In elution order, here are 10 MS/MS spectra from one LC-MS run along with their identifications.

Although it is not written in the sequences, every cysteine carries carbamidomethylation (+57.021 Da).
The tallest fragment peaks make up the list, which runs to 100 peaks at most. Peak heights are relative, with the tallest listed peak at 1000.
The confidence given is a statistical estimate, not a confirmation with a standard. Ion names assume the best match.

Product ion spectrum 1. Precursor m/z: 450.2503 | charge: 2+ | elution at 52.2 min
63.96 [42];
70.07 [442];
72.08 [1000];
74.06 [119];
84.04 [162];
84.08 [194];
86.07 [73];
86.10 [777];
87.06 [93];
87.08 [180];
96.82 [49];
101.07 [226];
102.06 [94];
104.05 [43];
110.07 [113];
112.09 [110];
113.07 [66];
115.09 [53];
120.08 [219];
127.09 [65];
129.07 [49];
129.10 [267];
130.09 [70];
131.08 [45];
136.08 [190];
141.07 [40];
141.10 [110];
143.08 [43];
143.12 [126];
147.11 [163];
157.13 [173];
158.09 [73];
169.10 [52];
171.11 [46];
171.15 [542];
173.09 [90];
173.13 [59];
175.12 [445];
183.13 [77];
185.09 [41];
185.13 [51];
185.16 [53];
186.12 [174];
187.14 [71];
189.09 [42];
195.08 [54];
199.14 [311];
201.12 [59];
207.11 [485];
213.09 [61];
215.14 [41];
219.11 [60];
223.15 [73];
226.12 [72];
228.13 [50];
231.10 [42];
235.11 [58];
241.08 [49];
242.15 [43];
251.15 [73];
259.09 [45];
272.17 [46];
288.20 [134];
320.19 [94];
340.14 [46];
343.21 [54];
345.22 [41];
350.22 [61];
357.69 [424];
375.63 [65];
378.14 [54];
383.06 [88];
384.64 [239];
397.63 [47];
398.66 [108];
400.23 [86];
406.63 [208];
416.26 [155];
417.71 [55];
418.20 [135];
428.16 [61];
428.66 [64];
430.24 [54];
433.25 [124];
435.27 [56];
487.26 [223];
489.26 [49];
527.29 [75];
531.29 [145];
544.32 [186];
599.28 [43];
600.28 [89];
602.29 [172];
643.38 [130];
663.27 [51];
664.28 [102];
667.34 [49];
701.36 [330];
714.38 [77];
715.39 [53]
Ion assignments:
| m/z | ion |
|---|---|
| 175.12 | y1 +R |
| 400.23 | y4 +PAG |
| 487.26 | y5 +S |
| 602.29 | y6 +D |
| 701.36 | y7 +V |
| 199.14 | b2 +VV |
| 158.09 | y1-NH3 |
| 171.15 | a2 |
| 226.12 | internal-PAG |
| 70.07 | imm. P |
| 72.08 | imm. V |
| 112.09 | imm. R-NH3 |
Hits: {"VVVDSPAGR": "98%"}

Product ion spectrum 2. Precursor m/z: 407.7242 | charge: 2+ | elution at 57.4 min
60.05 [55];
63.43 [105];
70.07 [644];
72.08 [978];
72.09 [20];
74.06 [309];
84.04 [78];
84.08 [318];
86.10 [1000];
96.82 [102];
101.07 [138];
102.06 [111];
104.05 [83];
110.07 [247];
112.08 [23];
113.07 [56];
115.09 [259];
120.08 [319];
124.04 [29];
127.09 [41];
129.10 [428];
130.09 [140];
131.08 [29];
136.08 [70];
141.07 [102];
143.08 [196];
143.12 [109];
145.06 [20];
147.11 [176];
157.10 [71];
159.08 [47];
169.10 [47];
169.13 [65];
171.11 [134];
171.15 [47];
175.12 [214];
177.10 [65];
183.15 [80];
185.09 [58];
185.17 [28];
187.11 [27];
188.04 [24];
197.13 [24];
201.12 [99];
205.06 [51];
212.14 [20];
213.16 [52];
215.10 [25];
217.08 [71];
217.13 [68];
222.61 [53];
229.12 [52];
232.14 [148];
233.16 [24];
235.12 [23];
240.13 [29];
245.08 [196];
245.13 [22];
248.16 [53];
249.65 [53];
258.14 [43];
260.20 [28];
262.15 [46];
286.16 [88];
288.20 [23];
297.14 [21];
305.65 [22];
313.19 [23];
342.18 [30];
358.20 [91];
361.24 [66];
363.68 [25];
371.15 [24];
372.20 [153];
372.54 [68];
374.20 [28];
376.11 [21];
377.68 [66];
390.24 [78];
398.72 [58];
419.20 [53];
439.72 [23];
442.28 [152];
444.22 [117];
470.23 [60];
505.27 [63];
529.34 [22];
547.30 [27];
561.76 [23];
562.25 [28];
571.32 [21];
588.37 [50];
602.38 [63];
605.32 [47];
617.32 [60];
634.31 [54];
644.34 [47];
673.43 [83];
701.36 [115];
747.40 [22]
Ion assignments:
| m/z | ion |
|---|---|
| 175.12 | y1 +R |
| 288.20 | y2 +L |
| 442.28 | y4 +GP |
| 644.34 | y6 +SD |
| 701.36 | y7 +G |
| 171.11 | b2 +LG |
| 258.14 | b3 +S |
| 342.18 | y7-H2O²⁺ |
| 240.13 | b3-H2O |
| 143.12 | a2 |
| 398.72 | parent-H2O²⁺ |
| 60.05 | imm. S |
| 70.07 | imm. P |
| 86.10 | imm. L/I |
Hits: {"LGSDGPLR": "98%"}
Probable second peptide in the scan: VDEMLEDSRK, 3+, precursor 407.86. Ions: y1 147.11, b2 215.10, y3 390.24, y4 505.27, y5 634.31, y6 747.40

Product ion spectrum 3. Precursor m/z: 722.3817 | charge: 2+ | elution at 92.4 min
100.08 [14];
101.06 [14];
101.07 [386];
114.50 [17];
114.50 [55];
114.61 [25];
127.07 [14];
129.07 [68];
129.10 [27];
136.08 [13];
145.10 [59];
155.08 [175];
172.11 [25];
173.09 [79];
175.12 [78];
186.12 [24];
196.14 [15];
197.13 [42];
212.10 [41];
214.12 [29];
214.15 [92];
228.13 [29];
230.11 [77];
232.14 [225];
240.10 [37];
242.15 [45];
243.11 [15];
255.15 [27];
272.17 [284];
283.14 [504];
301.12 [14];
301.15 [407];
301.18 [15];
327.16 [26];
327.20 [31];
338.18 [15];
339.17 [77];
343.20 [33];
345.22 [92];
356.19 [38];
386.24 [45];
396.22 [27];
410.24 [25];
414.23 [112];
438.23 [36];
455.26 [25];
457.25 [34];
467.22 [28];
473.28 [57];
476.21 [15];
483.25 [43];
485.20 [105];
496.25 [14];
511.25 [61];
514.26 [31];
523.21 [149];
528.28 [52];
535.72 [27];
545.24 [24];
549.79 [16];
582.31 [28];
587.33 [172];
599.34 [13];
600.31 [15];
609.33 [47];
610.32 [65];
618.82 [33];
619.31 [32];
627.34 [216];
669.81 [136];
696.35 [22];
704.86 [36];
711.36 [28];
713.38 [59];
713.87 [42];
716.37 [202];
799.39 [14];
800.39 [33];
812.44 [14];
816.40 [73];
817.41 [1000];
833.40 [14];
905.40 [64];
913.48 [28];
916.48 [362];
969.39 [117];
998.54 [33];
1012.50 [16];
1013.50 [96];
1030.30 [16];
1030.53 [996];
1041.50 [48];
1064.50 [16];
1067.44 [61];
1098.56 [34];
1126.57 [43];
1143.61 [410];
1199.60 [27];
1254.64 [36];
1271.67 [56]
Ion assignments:
| m/z | ion |
|---|---|
| 175.12 | y1 +R |
| 232.14 | y2 +G |
| 345.22 | y3 +I |
| 473.28 | y4 +Q |
| 587.33 | y5 +N |
| 716.37 | y6 +E |
| 817.41 | y7 +T |
| 916.48 | y8 +V |
| 1030.53 | y9 +N |
| 1143.61 | y10 +I |
| 1271.67 | y11 +Q |
| 173.09 | b2 +AT |
| 301.15 | b3 +Q |
| 414.23 | b4 +I |
| 528.28 | b5 +N |
| 800.39 | y7-NH3 |
| 1013.50 | y9-NH3 |
| 1126.57 | y10-NH3 |
| 1254.64 | y11-NH3 |
| 155.08 | b2-H2O |
| 283.14 | b3-H2O |
| 396.22 | b4-H2O |
| 511.25 | b5-NH3 |
| 609.33 | b6-H2O |
| 610.32 | b6-NH3 |
| 711.36 | b7-NH3 |
| 145.10 | a2 |
| 713.38 | parent-H2O²⁺ |
| 713.87 | parent-NH3²⁺ |
| 186.12 | internal-NV-CO |
| 212.10 | internal-TQ-H2O |
| 214.12 | internal-NV |
| 214.15 | internal-QI-CO |
| 228.13 | internal-IN |
| 230.11 | internal-TQ |
| 242.15 | internal-QI |
| 243.11 | internal-NQ |
| 327.20 | internal-INV |
| 343.20 | internal-TQI |
| 356.19 | internal-QIN |
| 455.26 | internal-QINV |
| 101.07 | imm. Q |
Hits: {"ATQINVTENQIGR": "99%"}

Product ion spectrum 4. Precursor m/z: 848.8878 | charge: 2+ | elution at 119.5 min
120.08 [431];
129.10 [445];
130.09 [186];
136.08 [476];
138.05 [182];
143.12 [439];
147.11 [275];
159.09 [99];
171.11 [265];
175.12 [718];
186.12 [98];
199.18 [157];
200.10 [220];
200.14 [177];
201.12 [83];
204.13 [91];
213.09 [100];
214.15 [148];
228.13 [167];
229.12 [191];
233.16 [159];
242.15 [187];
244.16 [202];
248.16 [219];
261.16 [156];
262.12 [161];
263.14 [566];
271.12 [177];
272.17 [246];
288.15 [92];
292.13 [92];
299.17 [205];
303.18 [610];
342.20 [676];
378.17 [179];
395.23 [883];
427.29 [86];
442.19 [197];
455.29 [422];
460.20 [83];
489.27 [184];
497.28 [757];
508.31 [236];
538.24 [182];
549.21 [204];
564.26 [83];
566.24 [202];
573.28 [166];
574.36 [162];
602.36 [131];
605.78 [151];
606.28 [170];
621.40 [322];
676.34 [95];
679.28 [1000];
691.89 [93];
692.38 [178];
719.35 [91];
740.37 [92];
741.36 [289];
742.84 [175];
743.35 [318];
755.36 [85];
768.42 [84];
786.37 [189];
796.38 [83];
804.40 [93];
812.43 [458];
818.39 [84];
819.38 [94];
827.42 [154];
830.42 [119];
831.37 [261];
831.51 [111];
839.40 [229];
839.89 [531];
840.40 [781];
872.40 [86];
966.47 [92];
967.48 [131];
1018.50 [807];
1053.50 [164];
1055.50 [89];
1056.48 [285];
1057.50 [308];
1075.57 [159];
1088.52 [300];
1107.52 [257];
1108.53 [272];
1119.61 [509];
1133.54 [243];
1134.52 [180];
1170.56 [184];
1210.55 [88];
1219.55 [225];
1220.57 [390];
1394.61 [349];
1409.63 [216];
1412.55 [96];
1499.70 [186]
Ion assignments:
| m/z | ion |
|---|---|
| 175.12 | y1 +R |
| 303.18 | y2 +Q |
| 676.34 | y5 +LME |
| 1018.50 | y9 |
| 1133.54 | y10 +D |
| 1409.63 | y12 +FE |
| 288.15 | b2 +MR |
| 564.26 | b4 +FE |
| 679.28 | b5 +D |
| 1134.52 | b10 |
| 1394.61 | b12 +ME |
| 271.12 | b2-NH3 |
| 839.89 | parent-H2O²⁺ |
| 120.08 | imm. F |
| 840.40 | parent-H2O²⁺ isotope |
Hits: {"MRFEDASSPLMEQR": "90%"}

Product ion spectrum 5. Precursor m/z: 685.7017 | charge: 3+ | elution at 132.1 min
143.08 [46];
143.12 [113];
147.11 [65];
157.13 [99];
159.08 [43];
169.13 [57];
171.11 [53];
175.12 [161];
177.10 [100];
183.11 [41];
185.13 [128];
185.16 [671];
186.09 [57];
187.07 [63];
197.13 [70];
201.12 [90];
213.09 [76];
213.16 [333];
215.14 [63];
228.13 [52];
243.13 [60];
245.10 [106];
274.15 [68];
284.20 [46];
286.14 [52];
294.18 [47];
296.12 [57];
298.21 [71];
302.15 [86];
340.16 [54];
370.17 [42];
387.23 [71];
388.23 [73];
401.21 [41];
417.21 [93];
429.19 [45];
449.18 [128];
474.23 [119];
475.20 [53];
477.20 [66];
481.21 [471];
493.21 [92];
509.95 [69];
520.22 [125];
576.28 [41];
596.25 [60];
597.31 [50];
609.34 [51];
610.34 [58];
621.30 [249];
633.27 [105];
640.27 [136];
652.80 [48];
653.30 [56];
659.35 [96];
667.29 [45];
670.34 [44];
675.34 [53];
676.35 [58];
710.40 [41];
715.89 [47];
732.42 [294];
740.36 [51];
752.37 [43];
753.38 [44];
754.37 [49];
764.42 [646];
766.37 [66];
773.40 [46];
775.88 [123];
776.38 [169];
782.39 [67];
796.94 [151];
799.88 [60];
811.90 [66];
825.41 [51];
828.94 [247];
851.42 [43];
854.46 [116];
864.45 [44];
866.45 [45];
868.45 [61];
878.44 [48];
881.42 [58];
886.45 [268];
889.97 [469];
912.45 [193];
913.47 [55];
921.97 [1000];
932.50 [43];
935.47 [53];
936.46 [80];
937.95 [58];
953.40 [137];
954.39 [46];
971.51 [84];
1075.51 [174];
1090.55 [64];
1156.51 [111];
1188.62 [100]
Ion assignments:
| m/z | ion |
|---|---|
| 175.12 | y1 +R |
| 659.35 | y12²⁺ |
| 715.89 | y13²⁺ +L |
| 764.42 | y14²⁺ +P |
| 828.94 | y15²⁺ +E |
| 886.45 | y16²⁺ +D |
| 921.97 | y17²⁺ +A |
| 971.51 | y18²⁺ +V |
| 213.16 | b2 +LV |
| 284.20 | b3 +A |
| 732.42 | y14-CH4SO²⁺ |
| 796.94 | y15-CH4SO²⁺ |
| 854.46 | y16-CH4SO²⁺ |
| 889.97 | y17-CH4SO²⁺ |
| 185.16 | a2 |
| 286.14 | internal-VAD |
Hits: {"LVADEPLGLRPEM[Oxidation]TASIAR": "90%"}

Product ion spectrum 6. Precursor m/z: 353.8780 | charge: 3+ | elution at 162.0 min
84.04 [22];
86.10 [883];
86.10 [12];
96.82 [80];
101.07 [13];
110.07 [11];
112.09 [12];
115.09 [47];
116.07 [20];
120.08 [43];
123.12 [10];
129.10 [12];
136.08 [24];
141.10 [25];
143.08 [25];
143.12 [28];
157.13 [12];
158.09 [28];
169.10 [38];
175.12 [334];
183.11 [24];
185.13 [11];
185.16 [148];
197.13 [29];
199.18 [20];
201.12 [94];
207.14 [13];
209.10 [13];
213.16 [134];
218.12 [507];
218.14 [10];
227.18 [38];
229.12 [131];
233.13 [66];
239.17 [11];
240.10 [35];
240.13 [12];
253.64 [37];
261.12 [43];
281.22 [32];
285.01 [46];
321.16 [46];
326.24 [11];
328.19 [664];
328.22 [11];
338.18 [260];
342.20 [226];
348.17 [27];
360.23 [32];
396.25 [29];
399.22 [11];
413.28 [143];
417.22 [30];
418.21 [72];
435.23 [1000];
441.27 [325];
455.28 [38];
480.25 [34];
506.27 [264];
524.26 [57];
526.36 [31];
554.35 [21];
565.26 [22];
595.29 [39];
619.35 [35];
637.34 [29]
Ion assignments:
| m/z | ion |
|---|---|
| 175.12 | y1 +R |
| 338.18 | y2 +Y |
| 435.23 | y3 +P |
| 218.12 | y3²⁺ |
| 506.27 | y4 +A |
| 253.64 | y4²⁺ |
| 619.35 | y5 +L |
| 213.16 | b2 +VI |
| 328.19 | b3 +D |
| 441.27 | b4 +L |
| 554.35 | b5 +L |
| 158.09 | y1-NH3 |
| 321.16 | y2-NH3 |
| 417.22 | y3-H2O |
| 418.21 | y3-NH3 |
| 185.16 | a2 |
| 413.28 | a4 |
| 526.36 | a5 |
| 141.10 | internal-AP-CO |
| 157.13 | internal-LA-CO |
| 169.10 | internal-AP |
| 185.13 | internal-LA |
| 199.18 | internal-LL-CO |
| 201.12 | internal-ID-CO |
| 227.18 | internal-LL |
| 229.12 | internal-ID |
| 233.13 | internal-PY-CO |
| 261.12 | internal-PY |
| 342.20 | internal-IDL |
| 455.28 | internal-IDLL |
| 86.10 | imm. L/I |
| 112.09 | imm. R-NH3 |
| 136.08 | imm. Y |
Hits: {"VIDLLAPYR": "99%"}

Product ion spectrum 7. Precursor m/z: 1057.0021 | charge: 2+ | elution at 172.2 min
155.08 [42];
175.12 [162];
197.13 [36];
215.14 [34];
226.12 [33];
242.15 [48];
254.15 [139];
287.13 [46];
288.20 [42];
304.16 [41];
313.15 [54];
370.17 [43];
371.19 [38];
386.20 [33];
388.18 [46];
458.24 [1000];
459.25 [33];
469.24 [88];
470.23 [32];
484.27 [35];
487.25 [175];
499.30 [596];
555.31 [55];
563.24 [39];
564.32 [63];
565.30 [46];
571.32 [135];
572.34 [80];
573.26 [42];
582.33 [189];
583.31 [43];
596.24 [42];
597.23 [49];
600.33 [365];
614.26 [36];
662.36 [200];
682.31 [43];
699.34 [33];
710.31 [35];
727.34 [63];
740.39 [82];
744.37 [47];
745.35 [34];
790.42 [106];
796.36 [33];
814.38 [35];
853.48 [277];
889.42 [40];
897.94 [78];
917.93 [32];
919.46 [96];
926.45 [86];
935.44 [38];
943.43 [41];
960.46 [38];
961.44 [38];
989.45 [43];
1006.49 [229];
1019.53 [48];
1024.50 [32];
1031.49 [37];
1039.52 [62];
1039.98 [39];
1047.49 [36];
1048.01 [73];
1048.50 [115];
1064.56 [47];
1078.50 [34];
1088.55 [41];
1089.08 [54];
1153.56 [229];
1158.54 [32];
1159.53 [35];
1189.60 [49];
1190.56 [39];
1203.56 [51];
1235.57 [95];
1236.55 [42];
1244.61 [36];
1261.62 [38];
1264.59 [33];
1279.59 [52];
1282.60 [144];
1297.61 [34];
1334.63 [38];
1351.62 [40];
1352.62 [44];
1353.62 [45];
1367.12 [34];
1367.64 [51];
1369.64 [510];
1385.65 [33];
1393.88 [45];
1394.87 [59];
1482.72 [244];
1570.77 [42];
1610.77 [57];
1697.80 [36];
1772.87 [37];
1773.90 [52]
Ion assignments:
| m/z | ion |
|---|---|
| 175.12 | y1 +R |
| 288.20 | y2 +L |
| 499.30 | y4 +PN |
| 662.36 | y5 +Y |
| 790.42 | y6 +Q |
| 919.46 | y7 +E |
| 1006.49 | y8 +S |
| 1153.56 | y9 +F |
| 1282.60 | y10 +E |
| 1369.64 | y11 +S |
| 1482.72 | y12 +L |
| 1610.77 | y13 +Q |
| 1697.80 | y14 +S |
| 897.94 | y15²⁺ +P |
| 926.45 | y16²⁺ +G |
| 744.37 | b7 |
| 1264.59 | y10-H2O |
| 1351.62 | y11-H2O |
| 1352.62 | y11-NH3 |
| 889.42 | y15-NH3²⁺ |
| 917.93 | y16-NH3²⁺ |
| 614.26 | b6-NH3 |
| 727.34 | b7-NH3 |
| 814.38 | b8-NH3 |
| 1048.01 | parent-H2O²⁺ |
| 1048.50 | parent-NH3²⁺ |
| 155.08 | internal-GP |
| 242.15 | internal-QL |
| 313.15 | internal-PSQ |
| 370.17 | internal-GPSQ |
| 1353.62 | y11-NH3 isotope |
Hits: {"FNGPSQLSEFSEQYPNLR": "99%"}

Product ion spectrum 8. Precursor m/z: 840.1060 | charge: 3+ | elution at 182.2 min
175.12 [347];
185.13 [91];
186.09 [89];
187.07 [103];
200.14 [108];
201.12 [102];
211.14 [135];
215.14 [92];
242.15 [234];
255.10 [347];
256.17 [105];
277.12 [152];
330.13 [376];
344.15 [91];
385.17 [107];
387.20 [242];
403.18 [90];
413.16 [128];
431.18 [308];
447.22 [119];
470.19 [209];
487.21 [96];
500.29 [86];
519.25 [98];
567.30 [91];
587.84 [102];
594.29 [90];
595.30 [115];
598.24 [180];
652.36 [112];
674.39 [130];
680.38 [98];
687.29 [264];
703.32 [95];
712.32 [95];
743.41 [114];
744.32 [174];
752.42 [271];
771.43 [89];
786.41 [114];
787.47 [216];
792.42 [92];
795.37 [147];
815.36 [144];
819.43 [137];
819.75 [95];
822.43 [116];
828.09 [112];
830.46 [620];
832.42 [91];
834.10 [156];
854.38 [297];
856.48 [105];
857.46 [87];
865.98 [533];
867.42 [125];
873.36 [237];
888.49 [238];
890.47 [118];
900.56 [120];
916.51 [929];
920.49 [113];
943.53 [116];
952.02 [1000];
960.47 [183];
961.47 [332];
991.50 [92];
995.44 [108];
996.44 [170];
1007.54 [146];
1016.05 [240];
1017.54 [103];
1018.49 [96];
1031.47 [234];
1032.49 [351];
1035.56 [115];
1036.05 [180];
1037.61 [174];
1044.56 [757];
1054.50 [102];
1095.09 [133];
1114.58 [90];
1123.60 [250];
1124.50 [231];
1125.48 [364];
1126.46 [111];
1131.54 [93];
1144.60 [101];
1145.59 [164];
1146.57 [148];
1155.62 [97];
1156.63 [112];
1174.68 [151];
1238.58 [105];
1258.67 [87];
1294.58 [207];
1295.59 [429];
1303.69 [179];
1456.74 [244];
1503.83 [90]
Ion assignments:
| m/z | ion |
|---|---|
| 175.12 | y1 +R |
| 674.39 | y6 |
| 787.47 | y7 +L |
| 900.56 | y8 +L |
| 1037.61 | y9 +H |
| 1174.68 | y10 +H |
| 587.84 | y10²⁺ |
| 1303.69 | y11 +E |
| 652.36 | y11²⁺ |
| 1503.83 | y13 +TV |
| 752.42 | y13²⁺ |
| 830.46 | y15²⁺ +GV |
| 865.98 | y16²⁺ +A |
| 916.51 | y17²⁺ +T |
| 952.02 | y18²⁺ +A |
| 1016.05 | y19²⁺ +Q |
| 1044.56 | y20²⁺ +G |
| 1095.09 | y21²⁺ +T |
| 1123.60 | y22²⁺ +G |
| 792.42 | y23³⁺ +E |
| 330.13 | b3 +[Acetyl]-TEG |
| 431.18 | b4 +T |
| 687.29 | b7 +GQA |
| 743.41 | y13-H2O²⁺ |
| 857.46 | y16-NH3²⁺ |
| 1007.54 | y19-NH3²⁺ |
| 1035.56 | y20-H2O²⁺ |
| 1036.05 | y20-NH3²⁺ |
| 1114.58 | y22-H2O²⁺ |
| 255.10 | b2-H2O |
| 413.16 | b4-H2O |
| 470.19 | b5-H2O |
| 598.24 | b6-H2O |
| 403.18 | a4 |
| 834.10 | parent-H2O³⁺ |
| 185.13 | internal-LA |
| 186.09 | internal-GQ |
| 187.07 | internal-EG |
| 201.12 | internal-VT |
| 344.15 | internal-GTGQ |
Hits: {"[Acetyl]-TEGTGQATAGVTVEHHLLAEVVTR": "90%"}
Probable second peptide in the scan: AALQGIEEAFEASGER, 2+, precursor 839.41. Ions: b3 256.17, y7 795.37, y9 995.44, y12 1294.58

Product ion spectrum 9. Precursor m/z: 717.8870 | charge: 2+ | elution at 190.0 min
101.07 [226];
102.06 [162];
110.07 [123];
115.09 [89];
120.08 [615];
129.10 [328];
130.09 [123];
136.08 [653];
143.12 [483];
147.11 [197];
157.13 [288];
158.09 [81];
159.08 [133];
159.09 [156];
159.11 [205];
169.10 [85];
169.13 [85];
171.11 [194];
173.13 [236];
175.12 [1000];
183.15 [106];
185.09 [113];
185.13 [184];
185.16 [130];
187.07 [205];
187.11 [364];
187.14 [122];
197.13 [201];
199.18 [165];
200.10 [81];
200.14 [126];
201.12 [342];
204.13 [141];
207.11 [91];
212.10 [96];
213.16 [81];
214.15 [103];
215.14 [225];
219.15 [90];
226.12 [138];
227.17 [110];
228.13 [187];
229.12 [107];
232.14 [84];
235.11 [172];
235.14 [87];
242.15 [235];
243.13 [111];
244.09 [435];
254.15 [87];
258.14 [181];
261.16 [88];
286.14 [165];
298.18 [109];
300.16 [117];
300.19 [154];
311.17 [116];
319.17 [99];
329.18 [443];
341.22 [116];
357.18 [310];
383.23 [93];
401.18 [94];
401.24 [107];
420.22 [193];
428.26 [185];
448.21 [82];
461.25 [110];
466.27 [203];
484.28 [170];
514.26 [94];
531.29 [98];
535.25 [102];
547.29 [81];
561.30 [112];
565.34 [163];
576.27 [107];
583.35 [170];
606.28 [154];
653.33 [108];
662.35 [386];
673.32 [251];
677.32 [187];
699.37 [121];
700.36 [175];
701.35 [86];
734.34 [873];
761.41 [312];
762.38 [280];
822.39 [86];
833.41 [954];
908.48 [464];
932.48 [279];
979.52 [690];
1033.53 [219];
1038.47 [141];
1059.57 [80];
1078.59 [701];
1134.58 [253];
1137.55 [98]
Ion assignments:
| m/z | ion |
|---|---|
| 175.12 | y1 +R |
| 232.14 | y2 +G |
| 319.17 | y3 +S |
| 448.21 | y4 +E |
| 561.30 | y5 +L |
| 662.35 | y6 +T |
| 761.41 | y7 +V |
| 908.48 | y8 +F |
| 979.52 | y9 +A |
| 1078.59 | y10 +V |
| 187.07 | b2 +GE |
| 244.09 | b3 +G |
| 357.18 | b4 +I |
| 158.09 | y1-NH3 |
| 531.29 | y10-NH3²⁺ |
| 159.08 | a2 |
| 329.18 | a4 |
| 300.16 | internal-EGI |
| 341.22 | internal-GIVA |
| 102.06 | imm. E |
| 120.08 | imm. F |
Hits: {"GEGIVAFVTLESGR": "90%"}
Probable second peptide in the scan: SVITTVVGAADSASR, 2+, precursor 717.38. Ions: b2 187.11, b3 300.19, b4 401.24, y4 420.22, y5 535.25, y7 677.32, y8 734.34, y9 833.41, y10 932.48, y11 1033.53, y12 1134.58

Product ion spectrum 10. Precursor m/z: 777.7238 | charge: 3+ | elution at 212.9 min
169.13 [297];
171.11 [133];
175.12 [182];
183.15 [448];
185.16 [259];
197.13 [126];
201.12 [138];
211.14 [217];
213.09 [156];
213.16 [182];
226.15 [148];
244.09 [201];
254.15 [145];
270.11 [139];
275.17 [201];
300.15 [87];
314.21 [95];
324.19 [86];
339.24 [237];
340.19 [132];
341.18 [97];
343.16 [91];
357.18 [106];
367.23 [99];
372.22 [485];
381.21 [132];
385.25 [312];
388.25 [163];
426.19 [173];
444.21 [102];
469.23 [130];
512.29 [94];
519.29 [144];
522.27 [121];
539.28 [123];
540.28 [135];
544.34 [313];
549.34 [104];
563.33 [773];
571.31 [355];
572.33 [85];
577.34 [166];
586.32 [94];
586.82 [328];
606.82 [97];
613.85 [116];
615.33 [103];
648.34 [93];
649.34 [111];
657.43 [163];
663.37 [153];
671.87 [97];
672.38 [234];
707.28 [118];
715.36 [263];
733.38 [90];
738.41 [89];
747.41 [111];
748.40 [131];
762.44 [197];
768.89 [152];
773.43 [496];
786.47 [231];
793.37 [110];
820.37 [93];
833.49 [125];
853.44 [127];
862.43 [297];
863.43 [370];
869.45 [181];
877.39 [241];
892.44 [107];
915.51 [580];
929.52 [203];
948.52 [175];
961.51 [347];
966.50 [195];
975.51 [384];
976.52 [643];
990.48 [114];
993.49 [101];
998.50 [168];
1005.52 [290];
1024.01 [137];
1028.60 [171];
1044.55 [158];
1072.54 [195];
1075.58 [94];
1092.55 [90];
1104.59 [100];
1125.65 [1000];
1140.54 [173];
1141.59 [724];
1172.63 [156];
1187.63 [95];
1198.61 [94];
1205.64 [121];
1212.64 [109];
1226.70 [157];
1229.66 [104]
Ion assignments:
| m/z | ion |
|---|---|
| 175.12 | y1 +R |
| 385.25 | y3 +PI |
| 672.38 | y5 +TW |
| 773.43 | y6 +T |
| 929.52 | y8 +GV |
| 1044.55 | y9 +D |
| 1141.59 | y10 +P |
| 571.31 | y10²⁺ |
| 1212.64 | y11 +A |
| 606.82 | y11²⁺ |
| 201.12 | b2 +LS |
| 707.28 | b6 |
| 820.37 | b7 +I |
| 877.39 | b8 +G |
| 990.48 | b9 +I |
Hits: {"LSDEDFIGIEAPDGVTTWPIR": "99%"}

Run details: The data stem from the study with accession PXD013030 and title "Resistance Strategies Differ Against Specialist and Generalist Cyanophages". Conditions of this sample: organism: Synechococcus; treatment: cyanophage infection. Protein cleavage by trypsin. Run on Q Exactive, fragmented with HCD.